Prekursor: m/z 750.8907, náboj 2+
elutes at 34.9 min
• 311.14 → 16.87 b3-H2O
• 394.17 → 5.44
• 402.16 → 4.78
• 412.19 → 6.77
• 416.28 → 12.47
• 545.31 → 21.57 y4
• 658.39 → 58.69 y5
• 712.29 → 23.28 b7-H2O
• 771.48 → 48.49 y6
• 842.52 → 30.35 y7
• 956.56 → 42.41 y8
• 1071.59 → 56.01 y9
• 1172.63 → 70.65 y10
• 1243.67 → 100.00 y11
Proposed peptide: EQATDNAILEQIR
Confidence: 0.99
Could also be: nothing close
Chemical formula: C62H105N19O24
Monoisotopic mass: 1499.7580 Da
Intensity explained: 94%
Stretches of unproven order: E1-Q2, E10-R13

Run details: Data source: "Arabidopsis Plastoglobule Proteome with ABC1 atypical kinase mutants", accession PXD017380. Sample from Arabidopsis thaliana. Sample conditions: strain: Col-0; time: 2.5 weeks growth; medium: soil, 16 hour photoperiod. For digestion, trypsin was used. MS instrument: Q Exactive.